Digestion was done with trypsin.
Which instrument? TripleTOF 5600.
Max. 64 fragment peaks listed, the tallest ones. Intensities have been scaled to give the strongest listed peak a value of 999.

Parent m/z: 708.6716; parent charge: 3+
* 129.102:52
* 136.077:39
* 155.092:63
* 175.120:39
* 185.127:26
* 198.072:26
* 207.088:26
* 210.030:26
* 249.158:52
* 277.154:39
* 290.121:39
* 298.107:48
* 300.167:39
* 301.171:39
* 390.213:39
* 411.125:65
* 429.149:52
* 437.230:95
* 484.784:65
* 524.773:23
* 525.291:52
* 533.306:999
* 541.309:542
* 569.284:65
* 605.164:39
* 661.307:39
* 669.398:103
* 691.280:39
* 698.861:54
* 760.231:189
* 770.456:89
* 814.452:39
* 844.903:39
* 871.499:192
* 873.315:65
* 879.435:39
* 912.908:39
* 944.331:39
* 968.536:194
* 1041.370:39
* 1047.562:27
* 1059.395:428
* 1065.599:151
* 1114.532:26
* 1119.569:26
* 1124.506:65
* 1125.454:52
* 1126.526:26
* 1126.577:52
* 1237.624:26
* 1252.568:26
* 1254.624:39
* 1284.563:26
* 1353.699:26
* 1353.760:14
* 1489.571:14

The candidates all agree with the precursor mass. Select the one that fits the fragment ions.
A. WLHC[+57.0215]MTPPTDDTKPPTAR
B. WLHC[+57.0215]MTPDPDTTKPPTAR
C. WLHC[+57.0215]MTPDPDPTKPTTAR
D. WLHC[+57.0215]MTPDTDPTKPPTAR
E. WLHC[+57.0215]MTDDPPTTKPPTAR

Selected: E, WLHC[+57.0215]MTDDPPTTKPPTAR.

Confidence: very strong
Ions assigned: y1 175.120, y5 541.309, y6 669.398, y7 770.456, y8 871.499, y9 968.536, y9^2 484.784, y10 1065.599, y10^2 533.306, y13^2 698.861, y16^2 912.908, b2 300.167, b3 437.230, b8 1059.395